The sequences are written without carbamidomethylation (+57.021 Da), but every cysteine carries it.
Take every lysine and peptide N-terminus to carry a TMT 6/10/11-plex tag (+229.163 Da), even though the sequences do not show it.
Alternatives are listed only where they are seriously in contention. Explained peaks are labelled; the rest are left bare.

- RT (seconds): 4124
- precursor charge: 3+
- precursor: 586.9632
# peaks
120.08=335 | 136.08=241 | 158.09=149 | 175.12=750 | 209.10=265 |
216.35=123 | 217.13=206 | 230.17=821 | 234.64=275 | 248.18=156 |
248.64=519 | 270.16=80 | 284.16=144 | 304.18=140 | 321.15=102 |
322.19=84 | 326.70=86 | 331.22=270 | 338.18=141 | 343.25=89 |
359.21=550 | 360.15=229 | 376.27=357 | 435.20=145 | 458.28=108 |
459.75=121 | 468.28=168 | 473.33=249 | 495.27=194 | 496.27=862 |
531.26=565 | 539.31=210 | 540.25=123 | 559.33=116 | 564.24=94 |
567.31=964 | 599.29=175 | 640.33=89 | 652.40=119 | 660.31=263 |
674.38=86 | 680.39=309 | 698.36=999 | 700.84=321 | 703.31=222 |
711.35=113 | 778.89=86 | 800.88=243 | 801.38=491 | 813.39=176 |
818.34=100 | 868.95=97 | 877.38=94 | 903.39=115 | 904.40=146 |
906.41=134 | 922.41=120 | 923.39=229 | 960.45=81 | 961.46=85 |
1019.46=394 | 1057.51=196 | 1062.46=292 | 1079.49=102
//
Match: no confident match

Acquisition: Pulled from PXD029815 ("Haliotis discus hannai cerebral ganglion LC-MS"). Sample: Haliotis discus hannai. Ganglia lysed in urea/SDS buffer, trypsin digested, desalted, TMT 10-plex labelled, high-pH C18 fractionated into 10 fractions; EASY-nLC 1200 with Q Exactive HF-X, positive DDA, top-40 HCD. Proteins were subjected to digestion with trypsin. The spectra were recorded with HCD fragmentation.